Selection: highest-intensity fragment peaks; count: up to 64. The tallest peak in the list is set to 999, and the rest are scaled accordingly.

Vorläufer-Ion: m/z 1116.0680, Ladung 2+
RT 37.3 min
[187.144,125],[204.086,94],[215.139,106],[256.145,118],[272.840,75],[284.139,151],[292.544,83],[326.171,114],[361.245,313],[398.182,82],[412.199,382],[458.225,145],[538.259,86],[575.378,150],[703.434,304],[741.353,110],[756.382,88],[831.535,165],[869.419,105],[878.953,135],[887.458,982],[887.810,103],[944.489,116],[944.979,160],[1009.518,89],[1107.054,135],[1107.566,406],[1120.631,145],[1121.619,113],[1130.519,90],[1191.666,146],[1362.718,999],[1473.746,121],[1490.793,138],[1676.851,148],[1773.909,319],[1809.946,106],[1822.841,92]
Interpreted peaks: 361.245 [y3 +TIK]; 575.378 [y5 +TL]; 703.434 [y7 +GA]; 831.535 [y8 +K]; 1120.631 [y11 +SSD]; 1191.666 [y12 +A]; 1362.718 [y14 +GN]; 1490.793 [y15 +Q]; 1676.851 [y16 +W]; 1773.909 [y17 +P]; 887.458 [y17 2+]; 944.489 [y18 2+ +N]; 215.139 [b2 +LT]; 458.225 [b4 +EN]; 741.353 [b6 +PW]; 869.419 [b7 +Q]; 1473.746 [y15-NH3]; 878.953 [y17-NH3 2+]; 326.171 [b3-H2O]; 538.259 [b5-NH3]; 187.144 [a2]; 1107.054 [precursor-H2O 2+]; 1107.566 [precursor-NH3 2+]; 256.145 [internal PW-CO]; 284.139 [internal PW]; 398.182 [internal NPW]; 412.199 [internal PWQ]
Candidate sequences:
* LTENPWQGNASSDKGATLTIK - very strong
Modified residues: none
Calculated mass: 2230.1230 Da
Error: -0.7 ppm
Share of listed intensity explained: 85%
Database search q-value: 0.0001
Stretches of unproven order: L1-T2, G8-N9, S11-D13, G15-A16, T17-L18, T19-K21

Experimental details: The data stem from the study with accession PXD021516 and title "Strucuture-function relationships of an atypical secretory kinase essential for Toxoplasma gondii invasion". Sampled organism(s): Toxoplasma gondii GT1. Enzyme: trypsin. The experiment used Q Exactive Plus as its mass spectrometer.